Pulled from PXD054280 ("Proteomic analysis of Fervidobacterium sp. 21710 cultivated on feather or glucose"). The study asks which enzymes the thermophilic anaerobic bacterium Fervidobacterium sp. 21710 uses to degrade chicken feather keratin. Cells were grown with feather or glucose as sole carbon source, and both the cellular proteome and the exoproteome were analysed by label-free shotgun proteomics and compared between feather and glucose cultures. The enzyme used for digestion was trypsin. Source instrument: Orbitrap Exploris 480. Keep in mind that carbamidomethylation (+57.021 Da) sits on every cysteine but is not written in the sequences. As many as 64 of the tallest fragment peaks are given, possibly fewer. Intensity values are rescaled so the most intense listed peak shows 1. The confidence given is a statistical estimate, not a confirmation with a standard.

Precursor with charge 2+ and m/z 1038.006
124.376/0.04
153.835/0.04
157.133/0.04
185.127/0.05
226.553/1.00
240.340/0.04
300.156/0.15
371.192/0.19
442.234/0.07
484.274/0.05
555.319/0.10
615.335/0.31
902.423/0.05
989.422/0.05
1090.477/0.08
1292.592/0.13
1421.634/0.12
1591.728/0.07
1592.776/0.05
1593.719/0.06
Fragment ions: 157.133 = internal IA-CO, 185.127 = internal IA, 300.156 = b3, 371.192 = b4, 484.274 = b5, 555.319 = b6, 615.335 = y5, 902.423 = y8, 1090.477 = y10, 1292.592 = y12, 1421.634 = y13, 1591.728 = y15
Proposed peptides:
1. ADIAIAVETTTSGDDPELEK (confidence 55%)
2. ADLAIAVETTTSGDDPELEK (confidence 35%)
Mass alone cannot separate the I and L versions.